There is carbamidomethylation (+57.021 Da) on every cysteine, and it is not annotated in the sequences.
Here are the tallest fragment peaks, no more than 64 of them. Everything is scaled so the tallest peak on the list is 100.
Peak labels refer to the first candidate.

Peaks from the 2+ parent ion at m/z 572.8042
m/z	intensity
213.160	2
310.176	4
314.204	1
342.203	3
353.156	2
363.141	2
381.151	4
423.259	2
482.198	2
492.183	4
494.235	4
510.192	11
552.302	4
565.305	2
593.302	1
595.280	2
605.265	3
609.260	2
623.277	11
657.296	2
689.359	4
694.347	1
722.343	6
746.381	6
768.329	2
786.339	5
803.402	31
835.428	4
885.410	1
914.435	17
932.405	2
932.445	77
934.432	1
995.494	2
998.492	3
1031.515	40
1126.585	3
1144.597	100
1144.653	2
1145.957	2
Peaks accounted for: 310.176 = y2, 423.259 = y3, 552.302 = y4, 689.359 = y5, 746.381 = y6, 803.402 = y7, 932.445 = y8, 1031.515 = y9, 213.160 = b2, 342.203 = b3, 593.302 = b6, 722.343 = b7, 835.428 = b8, 998.492 = b9, 914.435 = y8-H2O, 314.204 = a3, 565.305 = a6, 694.347 = a7, 1144.597 = precursor, 381.151 = EGGH internal
Peptide: IVEGGHEIYK
Est. probability: 0.99
Mods: none; Molecular formula: C52H81N13O16; Precursor mass error: +1.2 ppm; Cleavages seen: 9 of 9; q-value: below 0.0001; Source protein: Uncharacterized vacuolar membrane protein YNL115C (YNL115C, P53925); Protein positions: 610-619

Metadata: The sample under study is from Saccharomyces cerevisiae. Conditions of this sample: strain: BY4741; material: isolated vacuoles; genotype: wild type; time: stationary phase. Enzymatic digestion was performed using trypsin.